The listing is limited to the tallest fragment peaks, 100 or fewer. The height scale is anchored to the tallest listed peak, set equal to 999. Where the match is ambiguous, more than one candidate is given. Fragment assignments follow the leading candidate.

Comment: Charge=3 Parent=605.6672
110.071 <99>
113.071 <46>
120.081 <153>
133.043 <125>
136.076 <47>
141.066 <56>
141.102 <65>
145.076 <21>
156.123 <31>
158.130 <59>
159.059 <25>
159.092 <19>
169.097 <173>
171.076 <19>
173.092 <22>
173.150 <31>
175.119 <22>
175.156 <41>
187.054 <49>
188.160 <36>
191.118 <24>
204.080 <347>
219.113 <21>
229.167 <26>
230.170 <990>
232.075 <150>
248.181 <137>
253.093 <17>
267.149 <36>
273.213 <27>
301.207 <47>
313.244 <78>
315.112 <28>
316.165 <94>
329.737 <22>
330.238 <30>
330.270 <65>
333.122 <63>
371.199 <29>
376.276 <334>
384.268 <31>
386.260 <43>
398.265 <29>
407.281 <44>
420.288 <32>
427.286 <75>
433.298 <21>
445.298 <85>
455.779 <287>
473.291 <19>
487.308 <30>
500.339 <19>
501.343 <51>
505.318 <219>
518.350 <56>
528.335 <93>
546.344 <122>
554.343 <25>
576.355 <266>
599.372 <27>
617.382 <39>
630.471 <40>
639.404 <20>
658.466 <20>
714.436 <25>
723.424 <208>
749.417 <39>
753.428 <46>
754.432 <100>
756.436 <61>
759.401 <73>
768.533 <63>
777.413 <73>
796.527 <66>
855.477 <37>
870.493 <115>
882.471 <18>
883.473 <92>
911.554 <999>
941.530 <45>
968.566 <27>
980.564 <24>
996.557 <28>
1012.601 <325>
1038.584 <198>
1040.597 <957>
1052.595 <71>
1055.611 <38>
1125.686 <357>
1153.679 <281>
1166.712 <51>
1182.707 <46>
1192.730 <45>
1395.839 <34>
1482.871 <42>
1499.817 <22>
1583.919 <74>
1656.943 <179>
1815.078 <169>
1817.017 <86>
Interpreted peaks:
- 376.28: y1 +K[TMT6plex]
- 505.32: y2 +E
- 576.36: y3 +A
- 723.42: y4 +F
- 870.49: y5 +F
- 941.53: y6 +A
- 1038.58: y7 +P
- 1395.84: y8 +K[TMT6plex]
- 1482.87: y9 +S
- 1583.92: y10 +T
- 232.08: b2 +C[Carbamidomethyl]A
- 333.12: b3 +T
- 777.41: b5 +SK[TMT6plex]
- 487.31: y2-H2O
- 315.11: b3-H2O
- 759.40: b5-H2O
- 133.04: a1
- 204.08: a2
- 749.42: a5
- 316.17: PAF internal
- 528.34: TSK[TMT6plex]-H2O internal
- 546.34: TSK[TMT6plex] internal
- 617.38: ATSK[TMT6plex] internal
- 120.08: Imm-F
- 230.17: tag ion
Assignment: C[Carbamidomethyl]ATSK[TMT6plex]PAFFAEK[TMT6plex], 99%
Mods: carbamidomethylation on C1, a TMT 6/10/11-plex tag on K5 and a TMT 6/10/11-plex tag on K12; Calculated monoisotopic mass: 1813.9802 Da; Share of listed intensity explained: 38%; Protein match: Annexin A1 (ANXA1, P04083); Position in protein: 270-281; Taxon: Homo sapiens; Observed mass: 1813.980 Da; Order not shown by the fragments: C1-A2

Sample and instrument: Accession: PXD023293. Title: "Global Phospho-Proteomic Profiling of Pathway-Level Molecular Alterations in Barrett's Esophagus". Biological source: Homo sapiens. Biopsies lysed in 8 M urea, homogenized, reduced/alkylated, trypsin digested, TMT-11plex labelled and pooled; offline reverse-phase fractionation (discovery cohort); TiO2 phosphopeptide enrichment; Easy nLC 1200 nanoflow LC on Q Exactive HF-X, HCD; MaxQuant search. Sample conditions: material: esophageal biopsy; multiplexed: Barrett's esophagus, paired adjacent normal and non-Barrett's control biopsies. Enzyme used for proteolysis: trypsin. The measurements were made on Q Exactive HF-X. Fragments with a clear isotope pattern were recalculated as singly charged ions.